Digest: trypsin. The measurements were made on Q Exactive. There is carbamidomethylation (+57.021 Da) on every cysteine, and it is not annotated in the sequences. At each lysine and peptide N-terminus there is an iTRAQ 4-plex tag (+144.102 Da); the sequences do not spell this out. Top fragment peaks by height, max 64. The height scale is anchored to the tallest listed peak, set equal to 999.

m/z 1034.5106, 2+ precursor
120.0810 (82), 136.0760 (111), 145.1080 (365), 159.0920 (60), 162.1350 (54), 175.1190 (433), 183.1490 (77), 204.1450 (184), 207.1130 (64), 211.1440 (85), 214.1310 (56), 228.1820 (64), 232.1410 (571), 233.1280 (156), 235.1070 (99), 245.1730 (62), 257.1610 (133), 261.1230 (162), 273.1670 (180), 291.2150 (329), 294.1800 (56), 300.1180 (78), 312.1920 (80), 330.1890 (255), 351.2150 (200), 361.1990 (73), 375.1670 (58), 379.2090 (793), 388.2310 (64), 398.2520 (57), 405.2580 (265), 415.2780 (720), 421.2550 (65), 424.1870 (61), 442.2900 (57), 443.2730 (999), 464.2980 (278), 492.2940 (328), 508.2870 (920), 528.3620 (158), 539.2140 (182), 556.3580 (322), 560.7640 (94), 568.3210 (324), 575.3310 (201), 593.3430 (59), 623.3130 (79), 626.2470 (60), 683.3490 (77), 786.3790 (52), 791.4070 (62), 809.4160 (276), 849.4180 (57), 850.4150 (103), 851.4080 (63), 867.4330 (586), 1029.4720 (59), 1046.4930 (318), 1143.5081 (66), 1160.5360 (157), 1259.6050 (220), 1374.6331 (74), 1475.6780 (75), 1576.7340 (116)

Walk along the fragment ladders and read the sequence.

Precursor: m/z 1034.5106; charge: 2+; neutral mass: 2067.007 Da.

Beginning at water plus a proton (19.018), read the y ions from the C-terminus:
y1 175.1190: +156.1012 = R
y3 421.2550: +246.1360 = a mass that would fit F + V
y4 508.2870: +87.0320 = S
y5 623.3130: +115.0260 = D
y6 786.3790: +163.0660 = Y
y8 1046.4930: +260.1140 = a mass that would fit L/I + M(+15.99), or P + Y
y9 1160.5360: +114.0430 = N
y10 1259.6050: +99.0690 = V
y11 1374.6331: +115.0281 = D
y12 1475.6780: +101.0449 = T
y13 1576.7340: +101.0560 = T
Last y -> MH+ (whole peptide): 491.28 = unidentified residues

b series, N-terminal residue first, counted from a proton (1.007):
b1 232.1410: +231.1337 = S with the terminal +144.10
b2 379.2090: +147.0680 = F
b3 492.2940: +113.0850 = L/I
b4 593.3430: +101.0490 = T
b6 809.4160: +216.0730 = a mass that would fit D + T, or E + S

Sequence with mass gaps: SFLTTDVN{260.1140}YDS{246.1360}R. Any L could be I.

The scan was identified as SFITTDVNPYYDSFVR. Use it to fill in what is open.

Gap 260.1140 -> PY (260.116)
Gap 246.1360 -> FV (246.137)
Its calculated mass is 2067.007 Da, and the precursor gives 2067.007.

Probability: 99%
Fragment matches: 120.0810: immonium F, 136.0760: immonium Y, 145.1080: cleaved tag, 175.1190: y1, 204.1450: a1, 207.1130: int. SF-CO, 232.1410: b1, 233.1280: int. PY-CO, 235.1070: int. SF, 257.1610: y2-NH3, 261.1230: int. PY, 351.2150: a2, 361.1990: b2-H2O, 375.1670: int. NPY, 379.2090: b2, 421.2550: y3, 424.1870: int. PYY, 464.2980: a3, 492.2940: b3, 508.2870: y4, 539.2140: int. PYYD, 575.3310: b4-H2O, 593.3430: b4, 623.3130: y5, 626.2470: int. PYYDS, 786.3790: y6, 791.4070: b6-H2O, 809.4160: b6, 1029.4720: y8-NH3, 1046.4930: y8, 1143.5081: y9-NH3, 1160.5360: y9, 1259.6050: y10, 1374.6331: y11, 1475.6780: y12, 1576.7340: y13